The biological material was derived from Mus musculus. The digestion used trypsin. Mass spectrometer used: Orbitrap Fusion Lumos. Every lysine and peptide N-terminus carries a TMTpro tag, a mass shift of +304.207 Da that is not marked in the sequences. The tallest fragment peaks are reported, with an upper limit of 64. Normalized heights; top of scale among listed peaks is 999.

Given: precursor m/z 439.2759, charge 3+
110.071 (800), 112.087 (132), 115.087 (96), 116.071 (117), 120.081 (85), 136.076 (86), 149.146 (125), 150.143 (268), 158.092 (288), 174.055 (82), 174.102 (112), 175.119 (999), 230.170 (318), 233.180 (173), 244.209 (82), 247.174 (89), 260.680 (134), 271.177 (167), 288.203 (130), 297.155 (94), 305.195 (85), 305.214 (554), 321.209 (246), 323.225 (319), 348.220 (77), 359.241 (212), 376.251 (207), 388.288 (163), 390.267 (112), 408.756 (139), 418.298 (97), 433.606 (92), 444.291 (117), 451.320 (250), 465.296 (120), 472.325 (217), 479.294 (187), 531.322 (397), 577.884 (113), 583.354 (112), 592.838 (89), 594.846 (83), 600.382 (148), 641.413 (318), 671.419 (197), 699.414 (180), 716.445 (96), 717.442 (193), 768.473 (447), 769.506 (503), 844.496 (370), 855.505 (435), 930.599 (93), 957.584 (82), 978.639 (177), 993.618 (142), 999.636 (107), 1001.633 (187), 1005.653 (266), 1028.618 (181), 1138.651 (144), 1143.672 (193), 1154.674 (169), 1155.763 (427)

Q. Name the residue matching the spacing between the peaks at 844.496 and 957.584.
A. The two peaks differ by 113.088; this matches leucine or isoleucine (L/I), residue mass 113.084.

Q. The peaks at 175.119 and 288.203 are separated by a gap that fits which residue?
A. The peaks are 113.084 apart, matching leucine or isoleucine (L/I) with residue mass 113.084.

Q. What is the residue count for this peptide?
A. Peptide length = 9 residues.

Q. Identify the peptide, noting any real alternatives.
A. RSPAQIALR (prob. 99%)

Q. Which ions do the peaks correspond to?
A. 112.087 immonium R-NH3, 158.092 y1-NH3, 175.119 y1, 271.177 y2-NH3, 288.203 y2, 297.155 int(PAQ), 305.214 tag ion, 359.241 y3, 472.325 y4, 479.294 b6(2+), 531.322 b2-NH3, 583.354 y5-NH3, 600.382 y5, 671.419 y6, 699.414 b4-NH3, 768.473 y7, 844.496 b5, 855.505 y8, 957.584 b6, 1028.618 b7

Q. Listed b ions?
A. b5, b6 and b7.